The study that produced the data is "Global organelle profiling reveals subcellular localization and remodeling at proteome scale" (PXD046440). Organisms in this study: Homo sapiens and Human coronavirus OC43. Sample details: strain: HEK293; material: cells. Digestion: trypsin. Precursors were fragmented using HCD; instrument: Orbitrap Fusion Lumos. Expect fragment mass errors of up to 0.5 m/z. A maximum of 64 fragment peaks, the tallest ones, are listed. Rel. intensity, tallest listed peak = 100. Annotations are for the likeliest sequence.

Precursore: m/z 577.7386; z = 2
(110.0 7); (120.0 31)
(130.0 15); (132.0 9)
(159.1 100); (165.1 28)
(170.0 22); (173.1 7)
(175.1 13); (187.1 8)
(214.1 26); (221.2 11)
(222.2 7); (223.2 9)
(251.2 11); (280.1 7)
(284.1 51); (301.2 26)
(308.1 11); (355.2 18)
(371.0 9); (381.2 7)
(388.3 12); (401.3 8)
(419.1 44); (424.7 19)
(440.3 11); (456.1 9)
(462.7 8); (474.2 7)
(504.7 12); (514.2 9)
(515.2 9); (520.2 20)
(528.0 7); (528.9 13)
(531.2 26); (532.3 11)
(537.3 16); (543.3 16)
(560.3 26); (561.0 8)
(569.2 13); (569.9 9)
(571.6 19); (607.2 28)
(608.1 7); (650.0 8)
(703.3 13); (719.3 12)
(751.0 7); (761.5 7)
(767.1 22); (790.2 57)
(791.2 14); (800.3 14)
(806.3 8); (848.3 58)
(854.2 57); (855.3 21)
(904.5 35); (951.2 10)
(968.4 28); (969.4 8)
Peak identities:
ion	m/z
y1 +R	175.1
y3 +PM(+15.99)	419.1
y4 +T	520.2
y5 +S	607.2
y6 +C(+57.02)	767.1
y7 +S	854.2
y8 +N	968.4
b2 +WN	301.2
y3-H2O	401.3
b2-NH3	284.1
b3-NH3	371.0
y5 M+1	608.1
y7 M+1	855.3
y8 M+1	969.4
Possible peptides:
#1 WNSC(+57.02)STPM(+15.99)R	confident, 99%
Modifications: carbamidomethylation on C4 and oxidation on M8
Matched intensity: 29%
Bond coverage: 7 of 8
Source protein: Isoform 3 of Kinesin-like protein KIF23 (KIF23, Q02241-3)
Protein's organism: Homo sapiens